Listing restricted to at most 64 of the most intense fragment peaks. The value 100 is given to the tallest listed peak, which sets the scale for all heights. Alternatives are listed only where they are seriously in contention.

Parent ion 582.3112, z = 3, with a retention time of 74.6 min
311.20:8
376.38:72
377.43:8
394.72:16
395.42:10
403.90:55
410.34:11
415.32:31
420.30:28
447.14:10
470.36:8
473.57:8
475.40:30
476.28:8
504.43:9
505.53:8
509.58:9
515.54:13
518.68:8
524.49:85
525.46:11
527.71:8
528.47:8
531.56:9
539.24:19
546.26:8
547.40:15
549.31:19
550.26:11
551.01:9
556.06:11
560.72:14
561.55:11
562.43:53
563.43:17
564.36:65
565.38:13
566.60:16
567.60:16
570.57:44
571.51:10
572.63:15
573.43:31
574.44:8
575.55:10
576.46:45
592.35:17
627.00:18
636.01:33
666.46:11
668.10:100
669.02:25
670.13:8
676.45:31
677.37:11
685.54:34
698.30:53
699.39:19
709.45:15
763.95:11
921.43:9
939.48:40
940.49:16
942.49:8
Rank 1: FADQHVPGSPFSVK[TMT6plex]
Estimated probability: 0.99
Other possibilities: -
PTMs: a TMT 6/10/11-plex tag on K14; Molecular formula: C78[13C]4H122N19[15N]O22; Monoisotopic mass: 1743.9147 Da; Mass error: -1.7 ppm; Backbone bonds with an ion: 7 of 13; Protein: Filamin-A (FLNA, P21333); Location: 2120-2133
Assignments:
311.20:8 [none]
376.38:72 [y1]
377.43:8 [y1 isotope]
394.72:16 [none]
395.42:10 [none]
403.90:55 [y5 2+]
410.34:11 [none]
415.32:31 [none]
420.30:28 [none]
447.14:10 [none]
470.36:8 [b9 2+]
473.57:8 [none]
475.40:30 [y2]
476.28:8 [y2 isotope]
504.43:9 [none]
505.53:8 [none]
509.58:9 [none]
515.54:13 [none]
518.68:8 [b10 2+]
524.49:85 [y8 2+]
525.46:11 [none]
527.71:8 [none]
528.47:8 [none]
531.56:9 [none]
539.24:19 [none]
546.26:8 [none]
547.40:15 [none]
549.31:19 [none]
550.26:11 [none]
551.01:9 [none]
556.06:11 [none]
560.72:14 [none]
561.55:11 [none]
562.43:53 [y3]
563.43:17 [y3 isotope]
564.36:65 [none]
565.38:13 [none]
566.60:16 [none]
567.60:16 [none]
570.57:44 [none]
571.51:10 [none]
572.63:15 [none]
573.43:31 [none]
574.44:8 [none]
575.55:10 [none]
576.46:45 [precursor-H2O 3+]
592.35:17 [b11 2+]
627.00:18 [b12-H2O 2+]
636.01:33 [b12 2+]
666.46:11 [none]
668.10:100 [none]
669.02:25 [none]
670.13:8 [none]
676.45:31 [none]
677.37:11 [none]
685.54:34 [b13 2+]
698.30:53 [b6]
699.39:19 [b6 isotope]
709.45:15 [y4]
763.95:11 [y12 2+]
921.43:9 [b9-H2O]
939.48:40 [b9]
940.49:16 [b9 isotope]
942.49:8 [none]

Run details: The sample was sourced from Homo sapiens. Experimental condition: material: GFP-trap pulldown from cultured cells; treatment: GFP-trap pull-down; method: TMT 10plex, high-pH fractionated, SPS-MS3, Proteome Discoverer result file. Digested with trypsin. The fragmentation method was CID. Expect fragment mass errors of up to 0.5 m/z.